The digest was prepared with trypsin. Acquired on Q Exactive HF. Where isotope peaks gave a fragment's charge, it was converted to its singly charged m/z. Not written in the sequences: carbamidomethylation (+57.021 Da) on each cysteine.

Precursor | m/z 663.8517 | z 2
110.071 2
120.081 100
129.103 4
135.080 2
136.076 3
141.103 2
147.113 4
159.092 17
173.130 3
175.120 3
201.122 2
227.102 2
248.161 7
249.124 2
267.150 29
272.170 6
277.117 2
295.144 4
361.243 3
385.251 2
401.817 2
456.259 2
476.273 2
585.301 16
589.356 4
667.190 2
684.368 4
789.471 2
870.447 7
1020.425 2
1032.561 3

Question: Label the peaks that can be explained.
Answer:
* 120.08 = imm F
* 129.10 = y1-H2O
* 147.11 = y1
* 173.13 = internal SI-CO
* 201.12 = internal SI
* 248.16 = y2
* 249.12 = internal FE-CO
* 267.15 = a2
* 277.12 = internal FE
* 295.14 = b2
* 361.24 = y3
* 476.27 = y4
* 589.36 = y5
* 789.47 = y7
* 1032.56 = y9

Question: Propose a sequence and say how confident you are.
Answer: FFENSIIDLTK, probability 99%

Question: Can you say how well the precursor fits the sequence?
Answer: The m/z calculates to 663.8506, so the error is +1.6 ppm.

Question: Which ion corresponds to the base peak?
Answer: For m/z 120.081, the assignment is imm F: the immonium ion of phenylalanine.